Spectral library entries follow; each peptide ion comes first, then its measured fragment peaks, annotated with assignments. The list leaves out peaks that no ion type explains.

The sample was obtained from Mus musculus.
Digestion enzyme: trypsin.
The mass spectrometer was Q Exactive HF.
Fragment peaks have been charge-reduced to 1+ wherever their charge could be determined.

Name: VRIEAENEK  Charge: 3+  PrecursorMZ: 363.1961
147.113	23	y1
226.082	15	internal EN-18
239.150	100	b2-17
244.093	11	internal EN
249.655	11	b4^2+
256.177	87	b2
258.145	34	y2-18
276.156	11	y2
341.266	13	a3
369.261	41	b3
373.172	17	y3-17
390.198	46	y3
399.234	13	internal RIE
470.309	22	a4
485.751	8	y8-18^2+
494.757	15	y8^2+
498.304	66	b4
501.231	38	y4-18
519.242	33	y4
541.346	6	a5
551.330	12	b5-18
569.341	41	b5
590.277	40	y5
701.310	15	y6-18
Probability correct: 0.99

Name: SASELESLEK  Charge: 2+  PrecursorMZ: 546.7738
147.113	49	y1
159.076	28	b2
476.273	24	y4
605.315	22	y5
718.400	32	y6
934.474	100	y8
Probability correct: 0.90
Close rivals: ASLDTSELEK 0.05